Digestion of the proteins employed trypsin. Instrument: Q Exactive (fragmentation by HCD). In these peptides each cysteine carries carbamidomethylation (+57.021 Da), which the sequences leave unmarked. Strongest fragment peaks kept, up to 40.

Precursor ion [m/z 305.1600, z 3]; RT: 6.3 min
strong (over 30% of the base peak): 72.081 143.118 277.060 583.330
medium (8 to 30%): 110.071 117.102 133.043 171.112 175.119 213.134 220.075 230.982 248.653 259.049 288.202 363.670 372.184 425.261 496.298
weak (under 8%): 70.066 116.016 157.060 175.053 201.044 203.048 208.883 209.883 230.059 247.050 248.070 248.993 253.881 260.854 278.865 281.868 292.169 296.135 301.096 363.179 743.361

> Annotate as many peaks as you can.
ion	m/z
Imm-V	72.08
Imm-H	110.07
Imm-C(cam)	133.04
a2+	143.12
b2+	171.11
y1+	175.12
y3++	213.13
int CS-CO	220.08
int CS-H2O	230.06
int CS	248.07
y4++	248.65
y2+	288.20
y5++	292.17
int SAH	296.14
y6-H2O++	363.18
y6-NH3++	363.67
y6++	372.18
y3+	425.26
y4+	496.30
y5+	583.33
y6+	743.36

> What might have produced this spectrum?
- AVCSAHLR | 0.99